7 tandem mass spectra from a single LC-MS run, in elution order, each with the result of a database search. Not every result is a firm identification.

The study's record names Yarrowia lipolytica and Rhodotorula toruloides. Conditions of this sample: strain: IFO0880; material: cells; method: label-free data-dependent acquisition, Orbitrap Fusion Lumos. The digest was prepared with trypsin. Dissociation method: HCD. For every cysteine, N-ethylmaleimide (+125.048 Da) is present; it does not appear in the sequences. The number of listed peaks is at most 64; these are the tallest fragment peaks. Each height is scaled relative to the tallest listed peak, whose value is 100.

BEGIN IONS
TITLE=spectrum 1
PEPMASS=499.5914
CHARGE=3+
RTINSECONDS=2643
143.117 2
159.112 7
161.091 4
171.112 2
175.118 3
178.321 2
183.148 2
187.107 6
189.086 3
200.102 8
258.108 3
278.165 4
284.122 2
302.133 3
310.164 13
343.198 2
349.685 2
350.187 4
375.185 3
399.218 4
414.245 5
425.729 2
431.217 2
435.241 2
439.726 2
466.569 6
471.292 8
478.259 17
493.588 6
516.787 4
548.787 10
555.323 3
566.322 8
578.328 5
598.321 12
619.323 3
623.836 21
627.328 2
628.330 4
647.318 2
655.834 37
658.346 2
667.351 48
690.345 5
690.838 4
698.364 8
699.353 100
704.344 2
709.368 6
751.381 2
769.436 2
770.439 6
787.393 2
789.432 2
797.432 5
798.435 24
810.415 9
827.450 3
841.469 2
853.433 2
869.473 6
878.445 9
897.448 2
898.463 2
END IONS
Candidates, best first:
  VSDVSRPHPM(ox)TVR (98%)
Intensity explained: 70%
Neutral mass: 1495.752 Da
Cleavage: one end was not made by the enzyme
Order taken from the database: S5-R6, P7-H8, P9-V12
Ion assignments: 159.112 a2, 175.118 y1, 187.107 b2, 278.165 y5-CH4SO 2+, 284.122 b3-H2O, 302.133 b3, 310.164 y5 2+, 399.218 y10 3+, 431.217 b8-NH3 2+, 439.726 b8 2+, 466.569 y12 3+, 478.259 prec-CH4SO 3+, 493.588 prec-H2O 3+, 516.787 y9-CH4SO 2+, 548.787 y9 2+, 555.323 y5-CH4SO, 566.322 y10-CH4SO 2+, 598.321 y10 2+, 619.323 y5, 623.836 y11-CH4SO 2+, 647.318 y11-NH3 2+, 655.834 y11 2+, 667.351 y12-CH4SO 2+, 690.345 y12-H2O 2+, 690.838 y12-NH3 2+, 699.353 y12 2+, 789.432 y7-CH4SO, 853.433 y7, 878.445 b8

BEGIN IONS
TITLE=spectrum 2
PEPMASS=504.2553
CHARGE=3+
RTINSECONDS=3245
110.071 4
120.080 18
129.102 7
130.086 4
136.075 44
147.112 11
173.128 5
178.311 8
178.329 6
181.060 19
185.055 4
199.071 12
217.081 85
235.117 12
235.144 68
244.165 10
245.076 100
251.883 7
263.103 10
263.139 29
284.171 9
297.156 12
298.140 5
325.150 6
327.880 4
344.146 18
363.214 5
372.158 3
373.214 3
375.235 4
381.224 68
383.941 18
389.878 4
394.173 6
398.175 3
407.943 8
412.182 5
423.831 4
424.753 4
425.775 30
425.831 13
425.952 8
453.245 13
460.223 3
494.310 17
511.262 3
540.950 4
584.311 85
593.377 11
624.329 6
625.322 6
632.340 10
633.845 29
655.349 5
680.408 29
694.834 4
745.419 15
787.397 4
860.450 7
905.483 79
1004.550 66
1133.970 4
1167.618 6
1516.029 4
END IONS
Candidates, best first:
  DEVYVN(-nh3)GASVLPHK (70%)
  another sequence or form (30%)
Neutral mass: 1509.744 Da
Ion assignments: 110.071 Imm-H, 129.102 y1-H2O, 130.086 y1-NH3, 136.075 Imm-Y, 147.112 y1, 217.081 a2, 235.117 int. PH, 235.144 int. VY-CO, 245.076 b2, 263.139 int. VY, 284.171 y2, 325.150 int. VN(-nh3)GA, 344.146 b3, 363.214 y3-H2O, 381.224 y3, 389.878 y11 3+, 453.245 y9 2+, 494.310 y4, 584.311 y11 2+, 593.377 y5, 633.845 y12 2+, 680.408 y6, 905.483 y9, 1004.550 y10, 1167.618 y11

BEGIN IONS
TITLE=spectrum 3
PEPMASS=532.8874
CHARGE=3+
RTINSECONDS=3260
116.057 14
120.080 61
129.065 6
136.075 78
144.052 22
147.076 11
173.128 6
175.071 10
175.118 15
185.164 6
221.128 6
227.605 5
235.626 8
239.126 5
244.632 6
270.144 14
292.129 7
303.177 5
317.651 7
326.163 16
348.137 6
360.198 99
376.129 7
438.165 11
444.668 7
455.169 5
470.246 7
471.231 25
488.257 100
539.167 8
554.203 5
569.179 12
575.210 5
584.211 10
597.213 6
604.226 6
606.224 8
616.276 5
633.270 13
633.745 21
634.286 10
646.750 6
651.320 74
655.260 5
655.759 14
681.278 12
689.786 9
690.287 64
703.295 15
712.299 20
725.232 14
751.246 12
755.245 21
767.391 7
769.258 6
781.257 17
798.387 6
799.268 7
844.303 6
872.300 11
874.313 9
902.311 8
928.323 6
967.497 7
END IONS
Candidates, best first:
  SSLVEETFYQGQR plus an iron(III) ion in place of three protons (+52.911 Da), site not determined (90%)
Neutral mass: 1595.640 Da
Ion assignments: 120.080 Imm-F, 136.075 Imm-Y, 147.076 a2, 175.071 b2, 175.118 y1, 244.632 y4 2+, 270.144 b3-H2O, 292.129 int. YQ, 303.177 y2, 317.651 y5-NH3 2+, 326.163 y5 2+, 360.198 y3, 470.246 y4-H2O, 471.231 y4-NH3, 488.257 y4, 569.179 b5, 651.320 y5, 655.260 y10 2+, 781.257 b7-H2O, 798.387 y6, 799.268 b7, 928.323 b8-H2O

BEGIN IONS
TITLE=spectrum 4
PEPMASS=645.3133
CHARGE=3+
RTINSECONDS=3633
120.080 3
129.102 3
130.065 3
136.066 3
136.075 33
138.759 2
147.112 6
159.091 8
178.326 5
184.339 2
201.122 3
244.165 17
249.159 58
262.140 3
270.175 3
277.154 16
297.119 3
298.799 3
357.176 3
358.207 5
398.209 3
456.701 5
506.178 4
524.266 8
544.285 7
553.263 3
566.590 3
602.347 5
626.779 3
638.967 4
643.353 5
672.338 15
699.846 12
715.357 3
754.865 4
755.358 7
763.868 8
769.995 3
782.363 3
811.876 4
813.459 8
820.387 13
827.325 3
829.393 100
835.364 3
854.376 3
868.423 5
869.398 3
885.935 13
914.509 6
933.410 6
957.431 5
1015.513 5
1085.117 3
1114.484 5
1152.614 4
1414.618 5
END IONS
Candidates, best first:
  YIM(ox)QCHTTGLVWNPK via the M+2 peak (99%)
Intensity explained: 39%
Neutral mass: 1932.918 Da (M+2 peak)
Order taken from the database: Y1-I2, Q4-C5, H6-T7, G9-L10
Ion assignments: 129.102 y1-H2O, 136.075 Imm-Y, 147.112 y1, 159.091 Imm-W, 244.165 y2, 249.159 a2, 277.154 b2, 358.207 y3, 544.285 y4, 638.967 prec-NH3 3+, 643.353 y5, 754.865 y12 2+, 813.459 y7, 914.509 y8, 1152.614 y10

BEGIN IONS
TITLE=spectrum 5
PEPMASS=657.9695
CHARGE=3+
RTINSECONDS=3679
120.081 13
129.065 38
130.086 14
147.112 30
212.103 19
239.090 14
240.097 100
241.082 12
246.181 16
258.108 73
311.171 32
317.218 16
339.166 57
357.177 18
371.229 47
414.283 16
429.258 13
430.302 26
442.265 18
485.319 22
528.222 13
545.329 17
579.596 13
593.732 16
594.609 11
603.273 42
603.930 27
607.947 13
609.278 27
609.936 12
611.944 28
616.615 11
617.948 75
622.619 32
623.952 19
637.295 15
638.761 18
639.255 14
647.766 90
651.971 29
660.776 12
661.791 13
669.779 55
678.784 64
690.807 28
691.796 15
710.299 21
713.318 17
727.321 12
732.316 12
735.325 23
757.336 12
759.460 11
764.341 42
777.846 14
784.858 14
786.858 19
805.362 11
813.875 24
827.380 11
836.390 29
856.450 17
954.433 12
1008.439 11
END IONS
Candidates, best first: no peptide assigned
Neutral mass: 1970.887 Da

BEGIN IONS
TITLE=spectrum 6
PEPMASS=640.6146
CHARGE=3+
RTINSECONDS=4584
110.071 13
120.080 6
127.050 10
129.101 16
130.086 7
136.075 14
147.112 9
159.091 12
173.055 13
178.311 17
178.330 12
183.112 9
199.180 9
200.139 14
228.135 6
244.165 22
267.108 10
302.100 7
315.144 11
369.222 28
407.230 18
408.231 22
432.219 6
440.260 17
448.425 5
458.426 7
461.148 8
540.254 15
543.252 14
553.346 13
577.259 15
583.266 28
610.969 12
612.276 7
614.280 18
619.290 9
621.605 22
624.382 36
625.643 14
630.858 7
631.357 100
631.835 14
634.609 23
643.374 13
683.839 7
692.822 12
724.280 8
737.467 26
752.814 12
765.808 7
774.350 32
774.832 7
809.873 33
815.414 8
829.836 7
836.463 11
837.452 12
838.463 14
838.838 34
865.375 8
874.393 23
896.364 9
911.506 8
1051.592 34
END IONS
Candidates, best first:
  GDEAYFAEALGDAVTQPK + a calcium ion in place of two protons (+37.947 Da) (site open) (90%)
Neutral mass: 1918.822 Da
Ion assignments: 120.080 Imm-F, 129.101 y1-H2O, 130.086 y1-NH3, 136.075 Imm-Y, 147.112 y1, 173.055 b2, 228.135 y4-H2O 2+, 244.165 y2, 302.100 b3, 540.254 y15 3+, 583.266 y16 3+, 619.290 y12 2+, 621.605 y17 3+, 634.609 prec-H2O 3+, 643.374 y6, 692.822 y13 2+, 774.350 y14 2+, 809.873 y15 2+, 815.414 y8, 874.393 y16 2+

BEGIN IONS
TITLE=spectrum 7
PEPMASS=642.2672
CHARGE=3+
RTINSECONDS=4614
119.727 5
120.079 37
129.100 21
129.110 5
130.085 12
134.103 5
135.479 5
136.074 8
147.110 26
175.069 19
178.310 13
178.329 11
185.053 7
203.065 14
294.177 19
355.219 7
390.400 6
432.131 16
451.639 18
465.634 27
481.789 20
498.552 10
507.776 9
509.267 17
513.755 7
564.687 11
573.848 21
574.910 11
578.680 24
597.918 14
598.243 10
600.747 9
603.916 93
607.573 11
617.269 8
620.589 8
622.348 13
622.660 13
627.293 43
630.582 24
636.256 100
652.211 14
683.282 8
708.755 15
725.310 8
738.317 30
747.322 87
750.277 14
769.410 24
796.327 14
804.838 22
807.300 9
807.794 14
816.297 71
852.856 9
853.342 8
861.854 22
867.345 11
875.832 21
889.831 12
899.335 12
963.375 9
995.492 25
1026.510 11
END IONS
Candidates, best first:
  DSNDPYAEPEFLTNFK with a calcium ion in place of two protons (+37.947 Da); the site is not settled (90%)
Neutral mass: 1923.780 Da
Ion assignments: 120.079 Imm-F, 129.100 y1-H2O, 130.085 y1-NH3, 136.074 Imm-Y, 147.110 y1, 175.069 a2, 185.053 b2-H2O, 203.065 b2, 294.177 y2, 432.131 b4, 509.267 y4, 574.910 y14 3+, 603.916 y15 3+, 617.269 y10 2+, 622.348 y5, 636.256 prec-H2O 3+, 738.317 y12-H2O 2+, 747.322 y12 2+, 769.410 y6, 796.327 y13-NH3 2+, 804.838 y13 2+, 852.856 y14-H2O 2+, 853.342 y14-NH3 2+, 861.854 y14 2+, 995.492 y8